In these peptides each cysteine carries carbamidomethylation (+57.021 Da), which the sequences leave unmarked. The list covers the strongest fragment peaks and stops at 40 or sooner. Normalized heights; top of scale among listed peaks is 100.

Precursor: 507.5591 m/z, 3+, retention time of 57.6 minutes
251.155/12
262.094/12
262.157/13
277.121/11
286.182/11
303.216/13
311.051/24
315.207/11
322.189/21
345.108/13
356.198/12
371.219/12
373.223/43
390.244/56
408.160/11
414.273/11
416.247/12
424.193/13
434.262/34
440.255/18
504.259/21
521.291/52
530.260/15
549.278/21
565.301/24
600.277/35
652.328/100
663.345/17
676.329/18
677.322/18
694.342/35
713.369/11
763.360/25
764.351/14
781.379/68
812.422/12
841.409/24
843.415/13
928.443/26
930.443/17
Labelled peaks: 277.12 = int. FE | 345.11 = int. NDD | 373.22 = y3-NH3 | 390.24 = y3 | 408.16 = int. FEM | 416.25 = int. MKR | 504.26 = y4-NH3 | 521.29 = y4 | 652.33 = y5 | 763.36 = y6-H2O | 764.35 = y6-NH3 | 781.38 = y6 | 928.44 = y7
Assignment: TNDDFFEMMKRS (confidence 0.90)
PTMs: none | Monoisotopic mass: 1519.6435 Da | Mass error: +7.8 ppm | Bond coverage: 5 of 11 | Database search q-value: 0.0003 | Precursor neutral mass: 1519.655 Da | Residues the ladder does not order: T1-F5, K10-S12

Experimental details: The protein sample was treated with trypsin for digestion.